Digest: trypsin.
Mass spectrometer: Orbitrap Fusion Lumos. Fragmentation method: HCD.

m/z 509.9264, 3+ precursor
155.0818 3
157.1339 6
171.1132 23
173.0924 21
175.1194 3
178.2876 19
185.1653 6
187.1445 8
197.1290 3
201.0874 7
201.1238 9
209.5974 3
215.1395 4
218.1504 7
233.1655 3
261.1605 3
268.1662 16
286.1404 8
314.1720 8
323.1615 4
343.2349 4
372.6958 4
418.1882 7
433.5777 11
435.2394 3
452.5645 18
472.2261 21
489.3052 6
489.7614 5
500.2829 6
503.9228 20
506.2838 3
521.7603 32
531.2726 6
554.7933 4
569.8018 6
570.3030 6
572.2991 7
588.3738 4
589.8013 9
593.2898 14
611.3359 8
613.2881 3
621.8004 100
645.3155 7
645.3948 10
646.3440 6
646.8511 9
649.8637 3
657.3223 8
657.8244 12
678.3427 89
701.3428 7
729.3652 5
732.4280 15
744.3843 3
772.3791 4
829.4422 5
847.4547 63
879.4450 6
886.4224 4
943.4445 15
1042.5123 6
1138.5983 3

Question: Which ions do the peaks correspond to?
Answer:
- y11++, 621.80
- y12++, 678.34
- y9++, 521.76
- int LG, 171.11
- b2+, 173.09
- y8++, 472.23
- precursor-H2O+++, 503.92
- y12+++, 452.56
- b3-H2O+, 268.17
- y8+, 943.44
- y10++, 593.29
- y12-CH4SO++ M+1, 646.85
- y11-CH4SO++, 589.80
- int LGE(+14.02), 314.17
- int TL-CO, 187.14
- y5+, 701.34
- int GE(+14.02), 201.09
- y4+, 572.30
- y12-CH4SO++, 646.34
- y8-CH4SO+, 879.45
- y9+, 1042.51
- y9-CH4SO++, 489.76
- y6+, 772.38
- y7+, 886.42
- int TL, 215.14
- y1+, 175.12
- y11-NH3++, 613.29
- int TL-H2O, 197.13
- y3+, 435.24
- b2-H2O+, 155.08

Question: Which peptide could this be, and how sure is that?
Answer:
1. ATLGE(+14.02)VGNAEHM(+15.99)LR - 90%